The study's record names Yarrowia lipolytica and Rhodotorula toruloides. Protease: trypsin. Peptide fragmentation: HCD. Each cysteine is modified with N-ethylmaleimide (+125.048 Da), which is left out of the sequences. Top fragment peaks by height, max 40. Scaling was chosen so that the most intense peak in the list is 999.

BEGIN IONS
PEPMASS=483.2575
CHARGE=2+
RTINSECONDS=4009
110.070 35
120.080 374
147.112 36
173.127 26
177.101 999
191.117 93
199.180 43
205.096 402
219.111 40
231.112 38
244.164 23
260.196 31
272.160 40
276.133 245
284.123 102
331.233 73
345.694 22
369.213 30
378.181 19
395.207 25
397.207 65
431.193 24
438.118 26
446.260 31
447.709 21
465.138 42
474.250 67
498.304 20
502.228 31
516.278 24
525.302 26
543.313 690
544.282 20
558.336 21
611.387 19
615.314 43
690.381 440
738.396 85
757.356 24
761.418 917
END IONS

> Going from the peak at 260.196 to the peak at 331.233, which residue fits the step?
The match is alanine (A): gap 71.037, residue mass 71.037.

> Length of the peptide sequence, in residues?
It contains 9 residues.

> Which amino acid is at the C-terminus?
K, lysine.

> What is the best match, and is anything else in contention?
GFAFPDALK
Confidence: very strong, 99%
Next best: -

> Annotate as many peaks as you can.
- immonium F, 120.080
- y(1), 147.112
- a(2), 177.101
- int FA-CO, 191.117
- b(2), 205.096
- int FA, 219.111
- y(2), 260.196
- y(5)^2, 272.160
- b(3), 276.133
- int PDA, 284.123
- y(3), 331.233
- y(6)^2, 345.694
- int PDAL, 397.207
- int AFPD, 431.193
- y(4), 446.260
- precursor-H2O^2, 474.250
- y(5)-H2O, 525.302
- y(5), 543.313
- y(6), 690.381
- y(7), 761.418